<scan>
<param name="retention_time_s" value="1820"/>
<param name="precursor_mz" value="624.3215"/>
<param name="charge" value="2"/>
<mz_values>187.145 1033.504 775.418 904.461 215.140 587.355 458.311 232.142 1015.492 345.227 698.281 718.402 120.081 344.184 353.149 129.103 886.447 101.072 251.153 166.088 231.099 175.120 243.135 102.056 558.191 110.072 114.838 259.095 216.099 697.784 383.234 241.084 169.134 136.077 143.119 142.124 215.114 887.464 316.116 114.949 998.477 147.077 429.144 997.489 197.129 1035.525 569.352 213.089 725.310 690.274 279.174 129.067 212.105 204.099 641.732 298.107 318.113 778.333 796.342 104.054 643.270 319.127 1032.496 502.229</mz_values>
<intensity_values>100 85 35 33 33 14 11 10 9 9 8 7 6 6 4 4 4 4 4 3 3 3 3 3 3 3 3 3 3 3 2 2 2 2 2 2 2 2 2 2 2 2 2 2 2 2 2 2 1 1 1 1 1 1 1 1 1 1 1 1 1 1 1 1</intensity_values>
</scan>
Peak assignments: 175.120 -> y(1) +R, 232.142 -> y(2) +G, 345.227 -> y(3) +L, 458.311 -> y(4) +L, 587.355 -> y(5) +E, 718.402 -> y(6) +M, 775.418 -> y(7) +G, 904.461 -> y(8) +E, 1033.504 -> y(9) +E, 215.140 -> b(2) +TI, 344.184 -> b(3) +E, 215.114 -> y(2)-17, 886.447 -> y(8)-18, 1015.492 -> y(9)-18, 197.129 -> b(2)-18, 187.145 -> a(2), 231.099 -> int. EE-28, 241.084 -> int. EE-18, 243.135 -> int. IE, 259.095 -> int. EE, 298.107 -> int. EEG-18, 316.116 -> int. EEG, 318.113 -> int. EGM, 102.056 -> immonium E, 104.054 -> immonium M
Top candidate: TIEEGMELLGR (0.99)
Formula: C52H90N14O19S | Error: +4.6 ppm | Backbone bonds with an ion: 9 of 10 | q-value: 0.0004 | Precursor neutral mass: 1246.628 Da | Specificity: one end was not made by the enzyme | Residues the ladder does not order: T1-I2

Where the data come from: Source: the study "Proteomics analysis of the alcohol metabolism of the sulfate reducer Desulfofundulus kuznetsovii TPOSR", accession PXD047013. This one is from Desulfofundulus sp. TPOSR. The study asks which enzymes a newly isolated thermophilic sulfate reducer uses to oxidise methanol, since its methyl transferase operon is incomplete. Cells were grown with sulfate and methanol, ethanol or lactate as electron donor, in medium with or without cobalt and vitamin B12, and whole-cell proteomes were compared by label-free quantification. For digestion, trypsin was used. Fragmentation: HCD; instrument: Orbitrap Exploris 480.